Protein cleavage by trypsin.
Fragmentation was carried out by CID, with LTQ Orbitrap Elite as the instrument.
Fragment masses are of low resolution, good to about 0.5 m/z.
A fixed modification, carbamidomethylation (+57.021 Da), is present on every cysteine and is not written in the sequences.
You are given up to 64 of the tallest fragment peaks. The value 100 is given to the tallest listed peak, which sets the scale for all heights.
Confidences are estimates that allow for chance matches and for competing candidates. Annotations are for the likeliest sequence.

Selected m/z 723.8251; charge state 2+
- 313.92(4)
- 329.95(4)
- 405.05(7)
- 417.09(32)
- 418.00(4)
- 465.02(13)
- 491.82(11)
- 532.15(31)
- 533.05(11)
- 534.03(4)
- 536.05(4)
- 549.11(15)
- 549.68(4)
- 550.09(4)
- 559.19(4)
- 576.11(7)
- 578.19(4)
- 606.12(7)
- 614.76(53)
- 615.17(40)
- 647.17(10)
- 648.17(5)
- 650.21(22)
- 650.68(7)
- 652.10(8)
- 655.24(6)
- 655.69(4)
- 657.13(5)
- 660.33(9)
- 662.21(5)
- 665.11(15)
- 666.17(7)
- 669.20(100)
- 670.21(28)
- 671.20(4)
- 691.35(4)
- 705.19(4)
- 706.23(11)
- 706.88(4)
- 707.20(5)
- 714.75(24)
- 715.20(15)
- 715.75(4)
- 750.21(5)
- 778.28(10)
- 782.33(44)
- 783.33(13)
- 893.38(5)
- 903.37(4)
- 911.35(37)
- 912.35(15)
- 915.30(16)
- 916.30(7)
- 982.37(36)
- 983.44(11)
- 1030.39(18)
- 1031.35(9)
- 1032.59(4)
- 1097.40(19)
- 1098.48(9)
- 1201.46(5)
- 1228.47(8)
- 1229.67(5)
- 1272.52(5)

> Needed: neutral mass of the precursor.
1445.636 Da, the result of (m/z minus 1.00728) times 2.

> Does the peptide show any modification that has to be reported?
None.

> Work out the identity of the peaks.
669.20: y6, 614.76: y11 2+, 782.33: y7, 911.35: y8, 982.37: y9, 417.09: y4, 532.15: y5, 670.21: y6 13C, 714.75: precursor-H2O 2+, 650.21: y12 2+, 1097.40: y10, 1030.39: b9, 915.30: b8, 912.35: y8 13C, 549.11: y10 2+, 665.11: b6, 783.33: y7 13C, 465.02: b4, 491.82: y9 2+, 533.05: y5 13C, 983.44: y9 13C, 778.28: b7, 647.17: b6-H2O, 1098.48: y10 13C, 1031.35: b9 13C, 652.10: y6-NH3, 1228.47: y11, 916.30: b8 13C, 666.17: b6 13C, 893.38: y8-H2O, 1272.52: b12, 750.21: a7, 1201.46: b11, 418.00: y4 13C, 536.05: b5

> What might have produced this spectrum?
FAMDAEIHDGNAR (prob. 0.99)

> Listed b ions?
b4, b5, b6, b7, b8, b9, b11 and b12.

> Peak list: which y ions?
y4, y5, y6, y7, y8, y9, y10, y11 and y12.